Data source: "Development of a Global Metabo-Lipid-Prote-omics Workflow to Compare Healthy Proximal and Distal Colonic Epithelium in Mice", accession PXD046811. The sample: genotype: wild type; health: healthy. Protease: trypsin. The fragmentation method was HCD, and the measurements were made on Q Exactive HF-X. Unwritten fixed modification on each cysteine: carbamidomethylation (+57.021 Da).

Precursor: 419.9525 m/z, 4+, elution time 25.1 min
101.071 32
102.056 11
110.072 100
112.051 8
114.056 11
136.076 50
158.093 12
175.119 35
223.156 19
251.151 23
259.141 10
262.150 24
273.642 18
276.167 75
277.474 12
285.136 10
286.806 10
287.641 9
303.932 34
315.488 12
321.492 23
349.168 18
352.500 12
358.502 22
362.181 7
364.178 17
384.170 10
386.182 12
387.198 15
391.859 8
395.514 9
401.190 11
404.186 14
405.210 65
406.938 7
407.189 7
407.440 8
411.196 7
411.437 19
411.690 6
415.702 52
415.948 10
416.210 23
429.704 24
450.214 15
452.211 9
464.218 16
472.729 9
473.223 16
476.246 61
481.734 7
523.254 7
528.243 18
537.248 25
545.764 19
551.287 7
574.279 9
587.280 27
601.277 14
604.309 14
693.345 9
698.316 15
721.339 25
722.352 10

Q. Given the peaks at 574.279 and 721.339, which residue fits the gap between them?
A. The interval measures 147.060 and matches phenylalanine (F), residue mass 147.068.

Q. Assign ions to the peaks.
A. 175.119 is y1, 276.167 is y2, 405.210 is y3, 476.246 is y4, 604.309 is y5, 251.151 is b2, 574.279 is b5, 287.641 is b5^2, 721.339 is b6, 429.704 is b7^2, 286.806 is b7^3, 473.223 is b8^2, 537.248 is b9^2, 358.502 is b9^3, 601.277 is b10^2, 401.190 is b10^3, 158.093 is y1-NH3, 259.141 is y2-NH3, 387.198 is y3-H2O, 587.280 is y5-NH3, 362.181 is b3-H2O, 464.218 is b8-H2O^2, 528.243 is b9-H2O^2, 223.156 is a2, 693.345 is a6, 415.702 is prec-NH3^4, 285.136 is internal HF, 101.071 is Q immonium, 102.056 is E immonium, 110.072 is H immonium

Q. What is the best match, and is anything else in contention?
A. HLEGHFHSQQAETR - 99%

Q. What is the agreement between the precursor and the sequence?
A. Theoretical m/z 419.9527; mass error -0.4 ppm.

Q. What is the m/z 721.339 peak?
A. The annotation at m/z 721.339 is b6, which stands for the first 6 residues (HLEGHF), charge 1+.